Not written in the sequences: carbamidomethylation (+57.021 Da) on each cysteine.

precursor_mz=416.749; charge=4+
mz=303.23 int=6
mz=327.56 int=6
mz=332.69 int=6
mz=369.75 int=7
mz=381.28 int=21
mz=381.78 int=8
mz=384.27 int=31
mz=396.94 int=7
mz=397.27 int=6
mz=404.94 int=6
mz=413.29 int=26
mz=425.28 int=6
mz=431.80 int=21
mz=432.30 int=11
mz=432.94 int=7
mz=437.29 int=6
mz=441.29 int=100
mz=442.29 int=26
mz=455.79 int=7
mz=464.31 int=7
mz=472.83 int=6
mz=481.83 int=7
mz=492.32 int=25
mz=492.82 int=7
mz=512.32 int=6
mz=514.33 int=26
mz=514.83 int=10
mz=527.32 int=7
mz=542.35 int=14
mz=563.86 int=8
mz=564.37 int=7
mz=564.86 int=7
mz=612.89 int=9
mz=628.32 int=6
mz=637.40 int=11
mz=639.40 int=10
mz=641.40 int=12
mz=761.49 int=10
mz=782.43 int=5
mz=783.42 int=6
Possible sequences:
* RVAGGPVTPRKGPPKF: 0.90
Theoretical neutral mass: 1662.9682 Da
Matched intensity: 46%
Bonds covered: 5 of 15
Source protein: Retinal rod rhodopsin-sensitive cGMP 3',5'-cyclic phosphodiesterase subunit gamma (PDE6G, P18545)
Protein positions: 15-30
Organism: Homo sapiens
Neutral mass: 1662.967 Da
Termini: one end was not made by the enzyme
Peak annotations:
mz=303.23 int=6 "?"
mz=327.56 int=6 "?"
mz=332.69 int=6 "?"
mz=369.75 int=7 "b8++"
mz=381.28 int=21 "?"
mz=381.78 int=8 "?"
mz=384.27 int=31 "b4+"
mz=396.94 int=7 "?"
mz=397.27 int=6 "?"
mz=404.94 int=6 "?"
mz=413.29 int=26 "a5+"
mz=425.28 int=6 "?"
mz=431.80 int=21 "?"
mz=432.30 int=11 "?"
mz=432.94 int=7 "?"
mz=437.29 int=6 "?"
mz=441.29 int=100 "b5+"
mz=442.29 int=26 "b5+ isotope"
mz=455.79 int=7 "?"
mz=464.31 int=7 "?"
mz=472.83 int=6 "?"
mz=481.83 int=7 "?"
mz=492.32 int=25 "?"
mz=492.82 int=7 "?"
mz=512.32 int=6 "?"
mz=514.33 int=26 "y9++"
mz=514.83 int=10 "?"
mz=527.32 int=7 "y5-H2O+"
mz=542.35 int=14 "?"
mz=563.86 int=8 "y10++"
mz=564.37 int=7 "?"
mz=564.86 int=7 "?"
mz=612.89 int=9 "?"
mz=628.32 int=6 "?"
mz=637.40 int=11 "b7+ or b13++"
mz=639.40 int=10 "?"
mz=641.40 int=12 "?"
mz=761.49 int=10 "?"
mz=782.43 int=5 "?"
mz=783.42 int=6 "?"

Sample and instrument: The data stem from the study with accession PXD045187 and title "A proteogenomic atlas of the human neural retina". Biological source: Homo sapiens. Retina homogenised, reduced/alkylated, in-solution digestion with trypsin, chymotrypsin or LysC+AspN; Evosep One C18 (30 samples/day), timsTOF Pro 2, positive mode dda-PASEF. Sample details: material: neural retina; clinical group: healthy (no visual impairment). Proteins were subjected to digestion with chymotrypsin. The spectra were recorded on timsTOF Pro 2. Fragment m/z values are accurate only to about 0.5.